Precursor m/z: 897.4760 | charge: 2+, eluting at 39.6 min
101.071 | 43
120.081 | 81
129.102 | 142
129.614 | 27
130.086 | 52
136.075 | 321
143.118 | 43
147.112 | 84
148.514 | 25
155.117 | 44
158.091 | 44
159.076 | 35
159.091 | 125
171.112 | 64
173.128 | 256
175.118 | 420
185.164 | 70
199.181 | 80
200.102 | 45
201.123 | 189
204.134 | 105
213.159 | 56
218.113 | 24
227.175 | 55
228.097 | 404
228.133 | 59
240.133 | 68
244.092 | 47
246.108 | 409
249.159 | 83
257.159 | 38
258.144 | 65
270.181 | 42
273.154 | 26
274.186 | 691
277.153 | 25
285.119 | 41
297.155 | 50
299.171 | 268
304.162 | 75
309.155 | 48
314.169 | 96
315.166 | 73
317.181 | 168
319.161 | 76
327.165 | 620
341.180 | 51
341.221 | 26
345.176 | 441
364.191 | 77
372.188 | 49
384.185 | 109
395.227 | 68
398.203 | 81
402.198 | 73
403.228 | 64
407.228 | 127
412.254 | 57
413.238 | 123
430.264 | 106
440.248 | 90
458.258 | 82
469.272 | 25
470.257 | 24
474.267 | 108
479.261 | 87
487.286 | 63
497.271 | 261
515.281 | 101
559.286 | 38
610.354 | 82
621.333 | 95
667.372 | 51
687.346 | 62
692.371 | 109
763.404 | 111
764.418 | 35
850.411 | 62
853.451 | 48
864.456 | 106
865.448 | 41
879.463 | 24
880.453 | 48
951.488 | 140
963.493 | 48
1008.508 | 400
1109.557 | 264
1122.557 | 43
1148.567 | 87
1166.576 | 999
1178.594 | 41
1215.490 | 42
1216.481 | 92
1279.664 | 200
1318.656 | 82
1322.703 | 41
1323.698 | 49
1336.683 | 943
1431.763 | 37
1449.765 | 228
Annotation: 175.118 = y1 | 304.162 = y2 | 403.228 = y3 | 474.267 = y4 | 621.333 = y5 | 692.371 = y6 | 763.404 = y7 | 864.456 = y8 | 951.488 = y9 | 1008.508 = y10 | 1109.557 = y11 | 1166.576 = y12 | 1279.664 = y13 | 1336.683 = y14 | 1449.765 = y15 | 246.108 = b3 | 345.176 = b4 | 458.258 = b5 | 515.281 = b6 | 158.091 = y1-17 | 1148.567 = y12-18 | 1431.763 = y15-18 | 228.097 = b3-18 | 327.165 = b4-18 | 440.248 = b5-18 | 497.271 = b6-18 | 610.354 = b7-18 | 667.372 = b8-18 | 218.113 = a3 | 317.181 = a4 | 430.264 = a5 | 487.286 = a6 | 143.118 = internal IG-28 | 159.076 = internal GT | 171.112 = internal IG | 173.128 = internal TV-28 | 185.164 = internal VI-28 | 201.123 = internal TV | 213.159 = internal VI | 228.133 = internal GLG | 240.133 = internal GTV-18 | 258.144 = internal GTV | 270.181 = internal VIG | 120.081 = immonium F
Suggested sequence: SGTVIGLGTGSTAAFAVER
Est. probability: 99%
Chemical formula: C77H128N22O27; Monoisotopic mass: 1792.9319 Da; Precursor error: +3.1 ppm; Matched intensity: 65%; Backbone bonds with an ion: 16 of 18; Source protein: ribose-5-phosphate isomerase (PCOR1329_LOCUS10099, A0ABN9QDC0); Neutral mass: 1792.937 Da

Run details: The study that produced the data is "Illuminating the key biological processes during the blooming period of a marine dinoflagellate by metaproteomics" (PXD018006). organism=Prorocentrum donghaiense. Metaproteomic comparison of field-collected cells of the bloom-forming marine dinoflagellate Prorocentrum donghaiense at non-bloom, mid-bloom and late-bloom stages, asking how high biomass growth is sustained under low CO2 and inorganic nutrients. The deposited runs appear to be high-pH fractions of peptide samples. Experimental condition: material: cells (field phytoplankton); setting: coastal sea, dinoflagellate bloom area; extract: tryptic peptides, high-pH reversed-phase fraction. Enzymatic digestion was performed using trypsin. Setup: Q Exactive HF, HCD.